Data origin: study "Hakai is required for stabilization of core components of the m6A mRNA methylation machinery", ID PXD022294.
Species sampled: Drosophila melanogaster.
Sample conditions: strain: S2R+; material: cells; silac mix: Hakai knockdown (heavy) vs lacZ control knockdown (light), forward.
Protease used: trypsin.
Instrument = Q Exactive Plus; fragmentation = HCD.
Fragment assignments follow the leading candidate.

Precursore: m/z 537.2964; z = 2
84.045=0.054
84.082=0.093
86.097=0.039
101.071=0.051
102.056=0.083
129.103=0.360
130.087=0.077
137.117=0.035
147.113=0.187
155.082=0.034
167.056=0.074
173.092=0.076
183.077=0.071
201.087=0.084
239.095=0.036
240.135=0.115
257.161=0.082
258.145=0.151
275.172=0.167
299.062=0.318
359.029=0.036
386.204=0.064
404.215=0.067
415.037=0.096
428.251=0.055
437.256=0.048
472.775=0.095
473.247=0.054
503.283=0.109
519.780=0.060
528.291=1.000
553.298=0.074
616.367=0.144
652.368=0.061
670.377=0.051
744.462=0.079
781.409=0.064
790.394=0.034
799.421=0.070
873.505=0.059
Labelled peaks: {"147.11": "y1+ +K", "275.17": "y2+ +Q", "404.22": "y3+ +E", "503.28": "y4+ +V", "616.37": "y5+ +L", "744.46": "y6+ +K", "873.51": "y7+ +E", "437.26": "y7++", "472.78": "y8++ +A", "201.09": "b2+ +EA", "670.38": "b6+", "799.42": "b7+ +E", "129.10": "y1-H2O+", "130.09": "y1-NH3+", "257.16": "y2-H2O+", "258.15": "y2-NH3+", "386.20": "y3-H2O+", "428.25": "y7-H2O++", "183.08": "b2-H2O+", "553.30": "b5-H2O+", "652.37": "b6-H2O+", "781.41": "b7-H2O+", "102.06": "a1+", "173.09": "a2+", "528.29": "precursor-H2O++", "84.05": "imm(E-H2O)", "84.08": "imm(K-NH3)", "86.10": "imm(L/I)", "101.07": "imm(Q)"}
Assignment: EAEKLVEQK
Estimated confidence: 99%
Alternative assignments: none
PTMs: none; Elemental formula: C46H80N12O17; Stretches of unproven order: none